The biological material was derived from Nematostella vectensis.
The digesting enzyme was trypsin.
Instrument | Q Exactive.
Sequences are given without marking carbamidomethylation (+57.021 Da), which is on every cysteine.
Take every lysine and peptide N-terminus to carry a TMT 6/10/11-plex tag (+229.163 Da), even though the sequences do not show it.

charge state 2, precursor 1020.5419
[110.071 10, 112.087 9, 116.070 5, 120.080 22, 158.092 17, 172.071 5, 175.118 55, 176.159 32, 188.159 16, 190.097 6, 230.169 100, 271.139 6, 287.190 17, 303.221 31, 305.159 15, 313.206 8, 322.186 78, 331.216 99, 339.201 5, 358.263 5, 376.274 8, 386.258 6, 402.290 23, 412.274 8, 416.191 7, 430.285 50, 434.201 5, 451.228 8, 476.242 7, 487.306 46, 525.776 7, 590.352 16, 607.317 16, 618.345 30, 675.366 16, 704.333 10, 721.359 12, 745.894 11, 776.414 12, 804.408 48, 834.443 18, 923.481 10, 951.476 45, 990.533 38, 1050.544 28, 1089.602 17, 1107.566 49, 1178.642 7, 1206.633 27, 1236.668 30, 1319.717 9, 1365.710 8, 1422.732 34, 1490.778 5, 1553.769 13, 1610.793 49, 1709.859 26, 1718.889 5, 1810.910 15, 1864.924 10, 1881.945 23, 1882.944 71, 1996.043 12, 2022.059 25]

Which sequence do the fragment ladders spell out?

The uncharged mass of the precursor at m/z 1020.5419 (2+) is 2039.069 Da.

y series | from C-terminus | start H2O + H+ (19.018):
y1 175.118: +156.100 = R
y2 322.186: +147.068 = F
y3 451.228: +129.042 = E
y(n) 607.317: +156.089 = possibly R, or G + V (order not shown)
y(n) 721.359: +114.042 = N
y(n) 834.443: +113.084 = L/I
y(n) 990.533: +156.090 = possibly R, or G + V (order not shown)
y(n) 1089.602: +99.069 = V
y(n) 1236.668: +147.066 = F
y(n) 1365.710: +129.042 = E
y(n) 1422.732: +57.022 = G
y(n) 1553.769: +131.037 = M
y(n) 1610.793: +57.024 = G
y(n) 1709.859: +99.066 = V
MH+ minus the last y ion: 330.22 = T with the terminal +229.16

b series, read from the N-terminus, starting from a proton (1.007):
b1 331.216: +330.209 = T with the terminal +229.16
b2 430.285: +99.069 = V
b3 487.306: +57.021 = G
b4 618.345: +131.039 = M
b5 675.366: +57.021 = G
b6 804.408: +129.042 = E
b7 951.476: +147.068 = F
b8 1050.544: +99.068 = V
b9 1107.566: +57.022 = G
b10 1206.633: +99.067 = V
b11 1319.717: +113.084 = L/I
b13 1490.778: +171.061 = possibly G + N (order not shown)
b15 1718.889: +228.111 = possibly D + L/I, or E + V, or M + P (order not shown)
The last b ion falls 303.18 short of MH+ minus water, which corresponds to possibly F + R (order not shown)

Joining the ladders at b 1490.778 and y 607.317: 57.01 = G
Joining the ladders at b 1490.778 and y 451.228: 99.08 = V

TVGMGEFVGVLNGVEFR, calculated mass 2039.071 Da, is the peptide that was matched. The mass differences alone cannot distinguish L from I.

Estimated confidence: firm, 99%
What each peak is: y_1 at 175.118 | y_2 at 322.186 | y_3 at 451.228 | y_5 at 607.317 | y_6 at 721.359 | y_7 at 834.443 | y_9 at 990.533 | y_10 at 1089.602 | y_11 at 1236.668 | y_12 at 1365.710 | y_13 at 1422.732 | y_14 at 1553.769 | y_15 at 1610.793 | y_16 at 1709.859 | b_1 at 331.216 | b_2 at 430.285 | b_3 at 487.306 | b_4 at 618.345 | b_5 at 675.366 | b_6 at 804.408 | b_7 at 951.476 | b_8 at 1050.544 | b_9 at 1107.566 | b_10 at 1206.633 | b_11 at 1319.717 | b_13 at 1490.778 | b_15 at 1718.889 | y_1-NH3 at 158.092 | y_2-NH3 at 305.159 | y_3-NH3 at 434.201 | y_6-NH3 at 704.333 | b_2-H2O at 412.274 | a_1 at 303.221 | a_2 at 402.290 | a_4 at 590.352 | a_6 at 776.414 | a_7 at 923.481 | a_10 at 1178.642 | int(NG) at 172.071 | int(NGV) at 271.139 | immonium R-NH3 at 112.087 | immonium F at 120.080 | cleaved tag at 230.169